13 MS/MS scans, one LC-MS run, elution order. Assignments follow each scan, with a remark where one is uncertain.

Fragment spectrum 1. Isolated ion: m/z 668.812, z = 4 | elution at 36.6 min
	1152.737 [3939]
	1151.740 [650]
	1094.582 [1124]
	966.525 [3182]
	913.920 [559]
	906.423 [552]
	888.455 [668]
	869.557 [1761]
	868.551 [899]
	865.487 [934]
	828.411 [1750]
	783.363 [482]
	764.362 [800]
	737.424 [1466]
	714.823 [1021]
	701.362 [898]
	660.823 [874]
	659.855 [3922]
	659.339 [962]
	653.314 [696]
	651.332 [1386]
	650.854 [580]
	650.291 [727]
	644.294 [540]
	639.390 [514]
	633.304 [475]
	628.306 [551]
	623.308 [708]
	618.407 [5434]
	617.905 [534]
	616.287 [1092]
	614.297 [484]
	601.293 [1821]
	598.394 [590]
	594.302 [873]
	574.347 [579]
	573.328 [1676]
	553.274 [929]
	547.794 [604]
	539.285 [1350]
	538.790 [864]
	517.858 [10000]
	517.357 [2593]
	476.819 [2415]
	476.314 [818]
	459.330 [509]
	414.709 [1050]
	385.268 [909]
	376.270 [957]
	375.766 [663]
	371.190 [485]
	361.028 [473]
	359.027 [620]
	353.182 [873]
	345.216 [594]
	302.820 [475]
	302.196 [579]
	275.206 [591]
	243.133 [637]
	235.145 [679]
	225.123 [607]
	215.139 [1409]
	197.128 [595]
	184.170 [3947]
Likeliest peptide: VYM(+15.99)GHGGKPW(+15.99)VSDFNHPHYQAGR
Probability: 0.35
Explained peaks: y7 828.411, y7++ 414.709, y12++ 714.823, y5 594.302, y13++ 764.362, a2 235.145, y15++ 913.920

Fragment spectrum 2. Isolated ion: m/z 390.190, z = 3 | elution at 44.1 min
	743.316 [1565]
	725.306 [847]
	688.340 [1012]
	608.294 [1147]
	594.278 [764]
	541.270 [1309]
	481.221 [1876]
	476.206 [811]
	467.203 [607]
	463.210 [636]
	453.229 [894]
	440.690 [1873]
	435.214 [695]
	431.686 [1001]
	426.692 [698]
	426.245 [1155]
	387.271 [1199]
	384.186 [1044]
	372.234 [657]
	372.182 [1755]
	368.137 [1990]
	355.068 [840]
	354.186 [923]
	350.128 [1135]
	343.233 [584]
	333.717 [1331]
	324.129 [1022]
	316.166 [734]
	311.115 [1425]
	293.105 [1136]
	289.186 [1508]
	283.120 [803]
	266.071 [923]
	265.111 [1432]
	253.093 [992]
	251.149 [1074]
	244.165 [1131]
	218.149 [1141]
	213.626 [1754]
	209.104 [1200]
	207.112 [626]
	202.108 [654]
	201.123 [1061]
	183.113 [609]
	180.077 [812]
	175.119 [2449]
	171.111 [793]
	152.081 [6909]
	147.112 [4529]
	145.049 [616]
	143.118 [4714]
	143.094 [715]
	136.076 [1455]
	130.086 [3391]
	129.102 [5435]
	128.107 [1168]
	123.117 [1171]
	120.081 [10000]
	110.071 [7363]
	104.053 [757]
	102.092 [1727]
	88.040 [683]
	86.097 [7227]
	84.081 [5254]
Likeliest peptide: (+42.01)-HMGLFDHAAK
Probability: 0.85
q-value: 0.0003
Explained peaks: imm(F) 120.081, imm(H) 110.071, imm(L/I) 86.097, a1 152.081, y1-H2O 129.102, imm(K-NH3) 84.081, internal-GL-CO 143.118, y1 147.112, y1-NH3 130.086, b3 368.137, b4 481.221, b7++ 440.690, y4++ 213.626, b6 743.316, y3 289.186, b2 311.115, y5 541.270, internal-HA 209.104, y4 426.245, y2 218.149, b2-H2O 293.105, b3-H2O 350.128, y2-NH3 201.123, p-H2O+++ 384.186, internal-DHA 324.129, y6 688.340, b7-H2O++ 431.686, internal-DH 253.093, a4 453.229, b6-H2O 725.306, b1 180.077, b8++ 476.206, a2 283.120, internal-GL 171.111, imm(M) 104.053, imm(D) 88.040, b4-H2O 463.210, b8-H2O++ 467.203

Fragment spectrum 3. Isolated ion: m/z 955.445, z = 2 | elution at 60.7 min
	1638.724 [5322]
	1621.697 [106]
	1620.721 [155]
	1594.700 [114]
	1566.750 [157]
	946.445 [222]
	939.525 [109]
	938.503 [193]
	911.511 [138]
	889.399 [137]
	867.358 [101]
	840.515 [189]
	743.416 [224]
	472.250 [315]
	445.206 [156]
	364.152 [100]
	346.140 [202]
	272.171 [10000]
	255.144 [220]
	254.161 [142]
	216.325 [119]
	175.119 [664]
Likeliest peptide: (+27.99)-FSTVTGESGSADTVRDPR
Probability: 0.35
Next best: FS(+27.99)TVTGESGSADTVRDPR (confidence 0.05)
Same sequence; the site is what is uncertain.
Explained peaks (top candidate): y2 272.171, b16 1638.724, y1 175.119, internal-DTVR 472.250, y6 743.416, p-H2O++ 946.445, y2-NH3 255.144, b3-H2O 346.140, b4-H2O 445.206, b16-H2O 1620.721, y2-H2O 254.161, b16-NH3 1621.697, b3 364.152

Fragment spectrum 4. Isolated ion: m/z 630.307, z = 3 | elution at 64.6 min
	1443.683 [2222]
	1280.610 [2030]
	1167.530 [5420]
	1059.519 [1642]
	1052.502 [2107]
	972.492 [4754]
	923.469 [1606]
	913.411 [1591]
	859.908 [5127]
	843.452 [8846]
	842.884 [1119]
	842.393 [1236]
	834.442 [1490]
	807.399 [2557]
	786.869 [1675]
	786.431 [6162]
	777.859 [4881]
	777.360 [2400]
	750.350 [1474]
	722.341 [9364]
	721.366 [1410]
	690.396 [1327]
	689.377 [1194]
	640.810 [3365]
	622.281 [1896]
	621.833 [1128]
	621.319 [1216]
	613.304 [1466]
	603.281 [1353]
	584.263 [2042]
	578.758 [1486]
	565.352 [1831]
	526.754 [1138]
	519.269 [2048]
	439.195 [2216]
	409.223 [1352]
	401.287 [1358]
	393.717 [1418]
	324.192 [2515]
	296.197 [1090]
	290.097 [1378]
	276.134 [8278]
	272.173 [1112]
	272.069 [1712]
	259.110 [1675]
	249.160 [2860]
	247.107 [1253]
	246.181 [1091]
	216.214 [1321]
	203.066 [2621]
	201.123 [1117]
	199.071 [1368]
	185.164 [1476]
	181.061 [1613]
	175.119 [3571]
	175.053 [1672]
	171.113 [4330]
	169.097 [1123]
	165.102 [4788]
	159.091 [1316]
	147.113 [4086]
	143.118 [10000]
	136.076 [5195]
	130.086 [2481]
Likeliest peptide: AVFQYIDEN(+0.98)QDRYVK
Probability: 0.80
Next best: AVFQYIDENQ(+0.98)DRYVK (confidence 0.15)
Same sequence; the site is what is uncertain.
Explained peaks (top candidate): a2 143.118, y11++ 722.341, internal-FQ 276.134, y9 1167.530, imm(Y) 136.076, y13++ 859.908, y12-NH3++ 777.859, b2 171.113, y1 147.113, y10++ 640.810, y1-NH3 130.086, y12-H2O++ 777.360, y11 1443.683, internal-FQY 439.195, y8 1052.502, y9++ 584.263, y10 1280.610, y8++ 526.754, y2 246.181

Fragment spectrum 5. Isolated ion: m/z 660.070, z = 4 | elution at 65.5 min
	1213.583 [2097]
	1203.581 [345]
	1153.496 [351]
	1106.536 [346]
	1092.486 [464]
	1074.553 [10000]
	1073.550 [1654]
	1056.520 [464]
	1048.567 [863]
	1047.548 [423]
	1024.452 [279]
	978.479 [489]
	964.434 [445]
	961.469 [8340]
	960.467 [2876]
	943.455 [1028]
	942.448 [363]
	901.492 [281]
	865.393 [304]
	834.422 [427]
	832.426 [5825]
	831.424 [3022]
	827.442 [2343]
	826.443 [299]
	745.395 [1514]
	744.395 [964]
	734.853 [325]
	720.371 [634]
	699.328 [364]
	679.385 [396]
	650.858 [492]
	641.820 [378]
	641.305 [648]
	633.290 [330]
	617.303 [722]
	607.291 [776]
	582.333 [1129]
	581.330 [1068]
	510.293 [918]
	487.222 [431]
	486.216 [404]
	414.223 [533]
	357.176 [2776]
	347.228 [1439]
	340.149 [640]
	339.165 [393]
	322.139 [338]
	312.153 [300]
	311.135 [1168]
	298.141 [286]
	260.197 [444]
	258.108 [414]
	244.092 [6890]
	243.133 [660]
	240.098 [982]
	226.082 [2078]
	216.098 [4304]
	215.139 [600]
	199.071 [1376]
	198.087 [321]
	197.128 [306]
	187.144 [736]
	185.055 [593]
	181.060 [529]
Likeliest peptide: EQAVGPWYHPSAQETQPLFGEHK picked at isotope +1
Probability: 0.60
Explained peaks: y7 827.442, b3-H2O 311.135, b2-H2O 240.098, y5 617.303, y7++ 414.223, b2 258.108

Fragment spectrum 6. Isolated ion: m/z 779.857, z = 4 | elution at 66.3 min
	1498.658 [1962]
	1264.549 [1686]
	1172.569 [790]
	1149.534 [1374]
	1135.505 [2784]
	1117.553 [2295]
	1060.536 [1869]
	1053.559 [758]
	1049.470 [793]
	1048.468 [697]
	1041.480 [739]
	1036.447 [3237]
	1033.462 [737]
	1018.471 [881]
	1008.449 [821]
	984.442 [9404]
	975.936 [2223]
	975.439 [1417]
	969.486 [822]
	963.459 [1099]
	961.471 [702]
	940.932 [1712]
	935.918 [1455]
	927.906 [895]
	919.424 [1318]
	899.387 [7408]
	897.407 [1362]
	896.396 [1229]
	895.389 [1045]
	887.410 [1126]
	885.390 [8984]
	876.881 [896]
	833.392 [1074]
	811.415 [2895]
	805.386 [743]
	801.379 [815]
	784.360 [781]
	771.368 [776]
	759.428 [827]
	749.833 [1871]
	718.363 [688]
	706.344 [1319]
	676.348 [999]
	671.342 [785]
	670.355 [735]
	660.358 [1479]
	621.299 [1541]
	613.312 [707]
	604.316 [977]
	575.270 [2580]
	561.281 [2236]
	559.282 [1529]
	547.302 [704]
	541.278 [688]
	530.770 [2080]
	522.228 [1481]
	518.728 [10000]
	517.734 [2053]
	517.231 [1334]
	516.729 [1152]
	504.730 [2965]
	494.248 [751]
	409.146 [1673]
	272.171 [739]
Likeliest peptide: (+27.99)-EGGHIVYDHLPTPSSPHESENEEC(+57.02)VRI
Probability: 0.85
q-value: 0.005
Explained peaks: b9++ 518.728, y17++ 984.442, y15++ 885.390, b8 899.387, b9 1036.447, y9 1135.505, b10++ 575.270, y17-NH3++ 975.936, y12 1498.658, y12++ 749.833, y10 1264.549, b4 409.146, b6 621.299, b5 522.228, y16++ 935.918, y17-H2O++ 975.439, b10 1149.534, y7 919.424, y5 676.348, y15-NH3++ 876.881, a9 1008.449, y8 isotope 1049.470, b7 784.360, y6 805.386, y4 547.302, y8 1048.468

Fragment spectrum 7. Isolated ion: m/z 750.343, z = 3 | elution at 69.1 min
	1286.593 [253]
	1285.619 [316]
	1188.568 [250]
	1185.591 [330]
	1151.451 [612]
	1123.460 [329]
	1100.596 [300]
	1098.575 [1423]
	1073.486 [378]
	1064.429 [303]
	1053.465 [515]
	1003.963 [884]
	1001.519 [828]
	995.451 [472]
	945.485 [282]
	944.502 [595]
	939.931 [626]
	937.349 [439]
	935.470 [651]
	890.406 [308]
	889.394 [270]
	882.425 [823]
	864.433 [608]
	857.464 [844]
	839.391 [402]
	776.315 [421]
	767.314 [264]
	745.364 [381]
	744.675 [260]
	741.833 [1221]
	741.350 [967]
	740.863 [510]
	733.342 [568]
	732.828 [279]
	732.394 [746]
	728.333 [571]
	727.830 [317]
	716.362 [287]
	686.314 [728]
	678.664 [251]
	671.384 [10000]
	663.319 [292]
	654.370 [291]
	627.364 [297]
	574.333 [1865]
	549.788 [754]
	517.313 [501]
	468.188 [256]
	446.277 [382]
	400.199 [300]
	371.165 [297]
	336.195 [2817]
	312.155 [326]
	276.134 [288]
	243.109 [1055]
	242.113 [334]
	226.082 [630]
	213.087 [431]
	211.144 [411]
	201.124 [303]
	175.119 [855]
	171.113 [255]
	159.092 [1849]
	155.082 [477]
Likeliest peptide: NQQDGQLEESPGSWPGAGTIR, carrying a sodium ion in place of a proton (+21.982 Da) at an undetermined site
Probability: 0.90
Explained peaks: y7 671.384, y7++ 336.195, y6 574.333, imm(W) 159.092, y11 1098.575, b2 243.109, y19++ 1003.963, y1 175.119, y8 857.464, y10 1001.519, y17++ 882.425, y11++ 549.788, b2-NH3 226.082, y18++ 939.931, b10 1151.451, y9 944.502, y14++ 733.342, y5 517.313, internal-PG 155.082, y19-NH3++ 995.451, y4 446.277, internal-SPG 242.113, y12 1185.591, a10 1123.460, b9 1064.429, b3 371.165, p-NH3+++ 744.675, b4-H2O 468.188

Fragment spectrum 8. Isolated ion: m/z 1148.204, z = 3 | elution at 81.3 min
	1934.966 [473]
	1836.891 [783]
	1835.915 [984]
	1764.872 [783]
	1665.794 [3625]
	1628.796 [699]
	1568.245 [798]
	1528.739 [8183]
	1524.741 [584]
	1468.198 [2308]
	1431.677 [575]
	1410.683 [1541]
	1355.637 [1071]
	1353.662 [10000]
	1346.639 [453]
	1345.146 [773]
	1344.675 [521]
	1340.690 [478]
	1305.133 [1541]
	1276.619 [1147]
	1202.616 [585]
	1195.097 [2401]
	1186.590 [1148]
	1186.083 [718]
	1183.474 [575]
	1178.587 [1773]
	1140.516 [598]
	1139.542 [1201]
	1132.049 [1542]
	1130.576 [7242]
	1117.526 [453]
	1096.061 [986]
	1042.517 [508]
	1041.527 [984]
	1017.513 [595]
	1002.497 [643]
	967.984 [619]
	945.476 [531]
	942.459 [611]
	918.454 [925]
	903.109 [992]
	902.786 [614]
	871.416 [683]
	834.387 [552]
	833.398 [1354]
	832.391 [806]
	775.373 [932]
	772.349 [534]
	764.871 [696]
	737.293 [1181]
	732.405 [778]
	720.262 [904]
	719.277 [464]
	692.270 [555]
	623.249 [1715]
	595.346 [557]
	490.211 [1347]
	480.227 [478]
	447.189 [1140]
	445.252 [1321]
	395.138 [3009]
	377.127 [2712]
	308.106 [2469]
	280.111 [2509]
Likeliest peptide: C(+57.02)FSIDNPGYEPEVVAVHPGGDTVAVGGTD(+57.02)GNVR
Probability: 0.70
Explained peaks: y27++ 1353.662, y16 1528.739, y23++ 1130.576, y17 1665.794, b3 395.138, b3-H2O 377.127, a2 280.111, b2 308.106, y24++ 1195.097, y29++ 1468.198, b5 623.249, y26++ 1305.133, y28++ 1410.683, y17++ 833.398, b4-H2O 490.211, y4 445.252, b6 737.293, y24-NH3++ 1186.590, y25++ 1276.619, internal-PGYE 447.189, y19 1835.915, y7 775.373, y19++ 918.454, b6-NH3 720.262, y8 832.391, y31++ 1568.245, y18 1764.872, y27-NH3++ 1345.146, y24-H2O++ 1186.083, y16++ 764.871, y10 1002.497, y20++ 967.984, y21++ 1017.513, y12 1202.616, y30++ 1524.741, b10 1183.474, y15 1431.677, internal-PEVVAV 595.346, y20 1934.966, b6-H2O 719.277

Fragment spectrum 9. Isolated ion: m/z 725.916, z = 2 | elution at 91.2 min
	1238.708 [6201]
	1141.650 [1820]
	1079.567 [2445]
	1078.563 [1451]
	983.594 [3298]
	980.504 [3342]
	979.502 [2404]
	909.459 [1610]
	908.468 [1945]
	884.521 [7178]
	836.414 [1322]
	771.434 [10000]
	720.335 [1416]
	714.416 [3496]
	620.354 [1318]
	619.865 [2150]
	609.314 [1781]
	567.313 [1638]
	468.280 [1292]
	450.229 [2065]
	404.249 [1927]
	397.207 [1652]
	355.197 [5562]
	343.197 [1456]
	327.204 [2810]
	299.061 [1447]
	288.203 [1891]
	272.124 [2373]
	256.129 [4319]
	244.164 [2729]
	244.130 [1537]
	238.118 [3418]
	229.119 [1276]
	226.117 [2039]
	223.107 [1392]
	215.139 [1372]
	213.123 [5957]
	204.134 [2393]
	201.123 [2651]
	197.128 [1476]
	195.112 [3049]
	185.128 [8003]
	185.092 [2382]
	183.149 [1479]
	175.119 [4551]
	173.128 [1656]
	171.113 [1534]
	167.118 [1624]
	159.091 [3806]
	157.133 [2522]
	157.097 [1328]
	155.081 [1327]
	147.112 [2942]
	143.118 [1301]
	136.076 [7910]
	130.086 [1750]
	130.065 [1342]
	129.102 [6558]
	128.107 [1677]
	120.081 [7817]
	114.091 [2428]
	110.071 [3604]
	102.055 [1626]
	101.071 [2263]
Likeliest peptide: (+42.01)-VAPSAVLGPNVSIGK
Probability: 0.85
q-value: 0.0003
Explained peaks: y8 771.434, a2 185.128, y9 884.521, y1-H2O 129.102, y13 1238.708, b2 213.123, internal-PSAV 355.197, internal-APS 256.129, y7 714.416, internal-APS-H2O 238.118, y10 983.594, b2-H2O 195.112, y1 147.112, a1 114.091, y2 204.134, b5-H2O 450.229, y4 404.249, y12 1141.650, y1-NH3 130.086, b4 397.207, b6 567.313, internal-PSAVL 468.280

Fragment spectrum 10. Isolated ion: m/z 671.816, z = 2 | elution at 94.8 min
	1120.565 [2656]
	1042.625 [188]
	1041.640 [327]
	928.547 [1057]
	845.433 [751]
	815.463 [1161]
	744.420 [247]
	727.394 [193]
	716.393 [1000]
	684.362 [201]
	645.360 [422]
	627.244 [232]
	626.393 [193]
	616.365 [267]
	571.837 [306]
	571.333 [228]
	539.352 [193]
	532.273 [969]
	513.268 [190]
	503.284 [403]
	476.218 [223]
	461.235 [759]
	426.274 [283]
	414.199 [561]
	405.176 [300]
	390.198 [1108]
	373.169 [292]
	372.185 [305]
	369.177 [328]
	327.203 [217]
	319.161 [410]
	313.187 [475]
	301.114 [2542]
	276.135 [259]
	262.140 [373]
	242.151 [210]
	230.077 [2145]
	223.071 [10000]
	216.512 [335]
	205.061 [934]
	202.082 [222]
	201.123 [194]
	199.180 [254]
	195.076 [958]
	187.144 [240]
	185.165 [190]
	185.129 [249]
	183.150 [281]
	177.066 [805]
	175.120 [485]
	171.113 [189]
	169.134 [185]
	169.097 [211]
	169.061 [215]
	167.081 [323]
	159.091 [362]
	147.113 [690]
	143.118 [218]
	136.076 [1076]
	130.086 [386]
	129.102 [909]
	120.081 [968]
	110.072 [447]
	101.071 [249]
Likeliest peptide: EAFQEALAAAGDK with a sodium ion in place of a proton (+21.982 Da) (unlocalised)
Probability: 0.90
Explained peaks: b2 223.071, y11 1120.565, y4 390.198, y8 716.393, y6 532.273, imm(F) 120.081, a2 195.076, b2-H2O 205.061, y1-H2O 129.102, y5 461.235, y9 845.433, y1 147.113, y7 645.360, y3 319.161, y1-NH3 130.086, y2 262.140, y4-H2O 372.185, internal-FQE 405.176, y4-NH3 373.169, internal-FQ 276.135, internal-AL 185.129, imm(Q) 101.071, b5 627.244, internal-AFQE 476.218, internal-ALAA 327.203

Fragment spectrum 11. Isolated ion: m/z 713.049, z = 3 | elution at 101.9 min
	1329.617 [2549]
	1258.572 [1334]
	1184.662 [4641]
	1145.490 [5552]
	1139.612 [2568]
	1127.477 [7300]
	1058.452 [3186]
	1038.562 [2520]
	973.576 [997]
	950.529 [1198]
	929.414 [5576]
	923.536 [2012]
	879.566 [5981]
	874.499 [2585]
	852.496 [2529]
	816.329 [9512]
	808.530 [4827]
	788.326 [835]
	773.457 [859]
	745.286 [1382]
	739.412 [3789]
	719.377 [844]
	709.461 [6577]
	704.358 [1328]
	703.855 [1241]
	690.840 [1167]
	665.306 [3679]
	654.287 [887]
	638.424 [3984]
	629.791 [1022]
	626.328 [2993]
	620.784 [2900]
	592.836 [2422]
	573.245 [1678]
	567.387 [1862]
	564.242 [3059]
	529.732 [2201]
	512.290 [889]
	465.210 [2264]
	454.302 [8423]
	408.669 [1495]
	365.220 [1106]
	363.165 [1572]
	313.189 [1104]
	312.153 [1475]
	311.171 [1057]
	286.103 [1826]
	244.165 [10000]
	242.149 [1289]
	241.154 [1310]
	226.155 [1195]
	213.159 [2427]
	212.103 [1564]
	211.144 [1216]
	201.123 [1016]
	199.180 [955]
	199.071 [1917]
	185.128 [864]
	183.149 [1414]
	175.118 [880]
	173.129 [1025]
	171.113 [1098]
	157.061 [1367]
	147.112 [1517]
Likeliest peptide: none found

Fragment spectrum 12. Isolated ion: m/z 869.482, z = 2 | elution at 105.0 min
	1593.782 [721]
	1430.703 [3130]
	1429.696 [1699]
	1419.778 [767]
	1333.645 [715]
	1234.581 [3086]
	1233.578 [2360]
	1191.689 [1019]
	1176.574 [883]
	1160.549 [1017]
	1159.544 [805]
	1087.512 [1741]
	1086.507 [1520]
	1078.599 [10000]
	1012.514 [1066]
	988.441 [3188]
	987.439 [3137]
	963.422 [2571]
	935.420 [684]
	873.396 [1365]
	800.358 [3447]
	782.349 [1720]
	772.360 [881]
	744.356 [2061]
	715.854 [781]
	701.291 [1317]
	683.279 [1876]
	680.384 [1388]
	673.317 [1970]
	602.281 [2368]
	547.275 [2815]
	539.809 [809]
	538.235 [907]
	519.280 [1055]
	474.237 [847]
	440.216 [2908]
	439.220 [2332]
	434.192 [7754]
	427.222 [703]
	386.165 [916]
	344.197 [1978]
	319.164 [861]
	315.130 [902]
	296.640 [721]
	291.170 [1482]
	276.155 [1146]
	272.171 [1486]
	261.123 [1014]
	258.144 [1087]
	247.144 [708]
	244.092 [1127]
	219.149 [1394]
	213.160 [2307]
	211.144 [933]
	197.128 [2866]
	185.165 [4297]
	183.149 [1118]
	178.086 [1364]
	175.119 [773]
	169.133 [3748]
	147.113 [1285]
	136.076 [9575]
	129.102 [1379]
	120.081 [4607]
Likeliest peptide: (+42.01)-YIDLLPTSLPHAVTR
Probability: 0.35
Explained peaks: y10 1078.599, imm(Y) 136.076, b3 434.192, b4 547.275, a2 291.170, y6 680.384, a1 178.086, a4 519.280, y11 1191.689, b2 319.164, y10++ 539.809, y1 175.119

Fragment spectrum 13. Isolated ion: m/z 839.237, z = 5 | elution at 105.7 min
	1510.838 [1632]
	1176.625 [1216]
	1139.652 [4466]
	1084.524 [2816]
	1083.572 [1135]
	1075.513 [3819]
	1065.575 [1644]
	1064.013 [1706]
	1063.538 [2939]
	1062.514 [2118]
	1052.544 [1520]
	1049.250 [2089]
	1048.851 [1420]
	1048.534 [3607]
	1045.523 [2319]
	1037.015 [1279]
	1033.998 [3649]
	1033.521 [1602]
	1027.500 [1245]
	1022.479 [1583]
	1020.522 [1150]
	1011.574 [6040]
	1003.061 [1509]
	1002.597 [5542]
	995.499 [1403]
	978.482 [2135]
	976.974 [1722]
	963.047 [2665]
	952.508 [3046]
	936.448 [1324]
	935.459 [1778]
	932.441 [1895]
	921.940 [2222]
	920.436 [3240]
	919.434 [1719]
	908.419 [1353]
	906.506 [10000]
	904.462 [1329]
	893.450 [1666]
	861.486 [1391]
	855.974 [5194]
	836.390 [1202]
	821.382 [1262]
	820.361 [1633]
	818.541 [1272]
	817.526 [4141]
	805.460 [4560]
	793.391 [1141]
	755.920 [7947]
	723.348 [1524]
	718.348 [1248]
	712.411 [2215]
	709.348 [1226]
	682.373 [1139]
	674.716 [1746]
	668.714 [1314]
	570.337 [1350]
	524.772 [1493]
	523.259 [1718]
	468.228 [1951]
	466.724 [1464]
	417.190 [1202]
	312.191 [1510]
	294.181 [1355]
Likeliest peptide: (+57.02)-HRPDLC(+57.02)VIWVDAHADINTPLTTVSGNIHGQPLSFLIK
Probability: 0.15
Next best: H(+57.02)RPDLC(+57.02)VIWVDAHADINTPLTTVSGNIHGQPLSFLIK (confidence 0.10); HRPD(+57.02)LC(+57.02)VIWVDAHADINTPLTTVSGNIHGQPLSFLIK (confidence 0.10)
Same sequence; the site is what is uncertain.
Explained peaks (top candidate): y17++ 906.506, y14++ 755.920, y19++ 1011.574, y9 1002.597, y16++ 855.974, y15++ 805.460, y10 1139.652, y7 817.526, b8 1048.534, y18++ 963.047, b15++ 921.940, y13++ 712.411, b16++ 978.482, b7++ 468.228, b7 935.459, y19+++ 674.716, y14 1510.838, internal-TPL 312.191, y19-NH3++ 1003.061, b8++ 524.772, internal-TPL-H2O 294.181, y10++ 570.337, b6 836.390

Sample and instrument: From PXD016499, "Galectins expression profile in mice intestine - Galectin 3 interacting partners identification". The origin of the sample is Mus musculus. Experimental condition: strain: C57BL/6; material: jejunum enterocytes. The proteins underwent trypsin digestion. Fragmentation: HCD.